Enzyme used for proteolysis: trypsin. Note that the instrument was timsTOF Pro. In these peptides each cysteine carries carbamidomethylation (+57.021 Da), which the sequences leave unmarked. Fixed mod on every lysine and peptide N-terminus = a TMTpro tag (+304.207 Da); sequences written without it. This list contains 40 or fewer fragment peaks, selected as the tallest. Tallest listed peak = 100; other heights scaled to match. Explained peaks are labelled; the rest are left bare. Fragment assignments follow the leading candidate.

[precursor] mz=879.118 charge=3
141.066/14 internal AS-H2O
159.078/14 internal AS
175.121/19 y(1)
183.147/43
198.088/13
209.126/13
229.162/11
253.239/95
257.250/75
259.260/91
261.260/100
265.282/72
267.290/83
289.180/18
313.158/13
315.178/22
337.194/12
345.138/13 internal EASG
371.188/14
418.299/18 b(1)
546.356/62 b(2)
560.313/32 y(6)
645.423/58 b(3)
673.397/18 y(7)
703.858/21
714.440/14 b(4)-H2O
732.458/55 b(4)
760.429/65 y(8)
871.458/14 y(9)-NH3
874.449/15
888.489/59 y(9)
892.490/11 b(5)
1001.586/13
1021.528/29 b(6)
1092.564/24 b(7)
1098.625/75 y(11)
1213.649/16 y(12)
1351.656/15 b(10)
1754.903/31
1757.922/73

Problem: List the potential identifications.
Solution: LQVSCEASGDADPLQSLSAGVAR (99%)

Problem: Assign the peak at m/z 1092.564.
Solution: What appears at m/z 1092.564 is b(7), namely the first 7 residues (LQVSCEA), charge 1+.

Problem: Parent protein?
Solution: EKC/KEOPS complex subunit GON7-like (LOC113836166, A0A8C2N142), residues 17 to 39.

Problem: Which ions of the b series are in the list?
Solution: b1, b2, b3, b4, b5, b6, b7 and b10.